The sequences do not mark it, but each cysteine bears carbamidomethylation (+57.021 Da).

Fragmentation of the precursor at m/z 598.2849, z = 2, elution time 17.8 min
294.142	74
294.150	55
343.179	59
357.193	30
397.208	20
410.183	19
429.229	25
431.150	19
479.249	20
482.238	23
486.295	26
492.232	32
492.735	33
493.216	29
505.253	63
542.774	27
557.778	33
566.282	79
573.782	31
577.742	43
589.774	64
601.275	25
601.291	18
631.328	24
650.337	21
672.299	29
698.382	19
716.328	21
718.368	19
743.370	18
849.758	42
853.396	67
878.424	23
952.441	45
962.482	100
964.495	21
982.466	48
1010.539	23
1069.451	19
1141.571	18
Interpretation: WGVAVHHDM[+15.9949]K
Match probability: 0.90
Mods: oxidation on M9
Chemical formula: C53H78N16O14S
Monoisotopic mass: 1194.5604 Da
Mass error: -4.3 ppm
Intensity explained: 26%
Species: Caulobacter vibrioides
Observed mass: 1194.555 Da
Order not fixed by the main ion series: G2-V3, A4-H6, H7-D8, M9-K10
Matched peaks: {"y2": 294.15, "y7": 853.40, "y9++": 505.25, "b3": 343.18, "b6": 650.34, "y4-CH4SO": 482.24, "y6-CH4SO": 718.37, "parent-NH3++": 589.77}

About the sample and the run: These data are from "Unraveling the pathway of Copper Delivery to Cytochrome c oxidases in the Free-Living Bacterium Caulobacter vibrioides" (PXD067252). The sample is from Caulobacter vibrioides NA1000. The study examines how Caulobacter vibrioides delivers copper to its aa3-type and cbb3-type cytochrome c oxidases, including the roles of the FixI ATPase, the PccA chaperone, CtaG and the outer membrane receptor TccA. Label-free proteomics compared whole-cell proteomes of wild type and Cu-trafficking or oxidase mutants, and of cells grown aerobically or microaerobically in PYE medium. Experimental condition: strain: NA1000; material: whole cells. Protease for the digest: trypsin. Note that the instrument was timsTOF Pro.